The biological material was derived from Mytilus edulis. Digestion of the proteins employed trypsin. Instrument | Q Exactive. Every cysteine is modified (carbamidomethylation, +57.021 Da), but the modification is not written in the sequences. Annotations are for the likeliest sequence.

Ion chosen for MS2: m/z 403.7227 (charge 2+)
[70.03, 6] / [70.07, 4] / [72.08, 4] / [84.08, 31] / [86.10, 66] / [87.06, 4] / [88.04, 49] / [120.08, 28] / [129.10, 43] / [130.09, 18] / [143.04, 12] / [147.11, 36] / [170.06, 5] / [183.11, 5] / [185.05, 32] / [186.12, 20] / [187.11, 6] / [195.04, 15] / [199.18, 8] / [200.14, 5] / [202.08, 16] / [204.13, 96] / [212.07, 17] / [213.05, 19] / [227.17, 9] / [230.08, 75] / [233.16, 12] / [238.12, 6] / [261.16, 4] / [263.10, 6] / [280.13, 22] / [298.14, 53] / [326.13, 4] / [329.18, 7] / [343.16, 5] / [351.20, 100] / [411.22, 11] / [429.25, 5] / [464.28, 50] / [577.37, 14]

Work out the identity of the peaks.
84.08 Imm-K-NH3, 86.10 Imm-L/I, 87.06 Imm-N, 88.04 a1, 120.08 Imm-F, 129.10 y1-H2O, 130.09 y1-NH3, 147.11 y1, 186.12 y2-H2O, 187.11 y2-NH3, 199.18 int. IL-CO, 202.08 a2, 204.13 y2, 212.07 b2-H2O, 213.05 b2-NH3, 227.17 int. IL, 230.08 b2, 233.16 int. LF-CO, 261.16 int. LF, 326.13 b3-NH3, 343.16 b3, 351.20 y3, 464.28 y4, 577.37 y5

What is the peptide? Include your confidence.
DNILFGK (99%)

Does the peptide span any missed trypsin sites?
Missed sites: 0.

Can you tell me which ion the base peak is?
The ion at m/z 351.20 is y3, corresponding to the last 3 residues (FGK), charge 1+.